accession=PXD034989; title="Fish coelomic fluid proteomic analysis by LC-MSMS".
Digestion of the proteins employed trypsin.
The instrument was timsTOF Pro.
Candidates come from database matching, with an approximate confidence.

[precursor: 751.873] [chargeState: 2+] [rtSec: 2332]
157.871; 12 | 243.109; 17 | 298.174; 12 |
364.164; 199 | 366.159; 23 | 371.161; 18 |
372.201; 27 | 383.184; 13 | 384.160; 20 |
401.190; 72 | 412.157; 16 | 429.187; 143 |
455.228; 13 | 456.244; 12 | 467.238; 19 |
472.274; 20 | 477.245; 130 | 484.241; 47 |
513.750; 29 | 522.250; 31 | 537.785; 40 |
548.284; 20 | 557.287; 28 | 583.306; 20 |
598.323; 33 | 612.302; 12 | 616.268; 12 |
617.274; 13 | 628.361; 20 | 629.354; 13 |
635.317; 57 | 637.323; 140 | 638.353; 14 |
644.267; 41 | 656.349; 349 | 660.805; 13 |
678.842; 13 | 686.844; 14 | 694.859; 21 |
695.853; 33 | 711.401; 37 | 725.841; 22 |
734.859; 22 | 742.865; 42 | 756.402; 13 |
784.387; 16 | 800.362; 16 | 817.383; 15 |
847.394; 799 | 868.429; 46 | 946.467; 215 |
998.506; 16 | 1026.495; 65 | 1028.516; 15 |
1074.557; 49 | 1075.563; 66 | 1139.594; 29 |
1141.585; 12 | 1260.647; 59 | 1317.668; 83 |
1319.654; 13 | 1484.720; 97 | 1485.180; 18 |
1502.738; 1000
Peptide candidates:
* NAGWKVPDSAIC[+57.0215]GK	almost certain
Modifications: carbamidomethylation on C12
Molecular formula: C65H103N19O20S
Measured neutral mass: 1501.731 Da
Fragment assignments: b3 = 243.109; y3 = 364.164; internal GWK = 372.201; a4 = 401.190; b4-17 = 412.157; b4 = 429.187; y4 = 477.245; internal PDSAI = 484.241; b10^2 = 513.750; y10^2 = 537.785; y5 = 548.284; b5 = 557.287; y6 = 635.317; internal PDSAIC[+57.0215] = 644.267; b6 = 656.349; y13^2 = 694.859; prec-18^2 = 742.865; y8 = 847.394; b8 = 868.429; y9 = 946.467; a10 = 998.506; b10 = 1026.495; y10 = 1074.557; y10+i = 1075.563; b11 = 1139.594; y11 = 1260.647; y12 = 1317.668; prec = 1502.738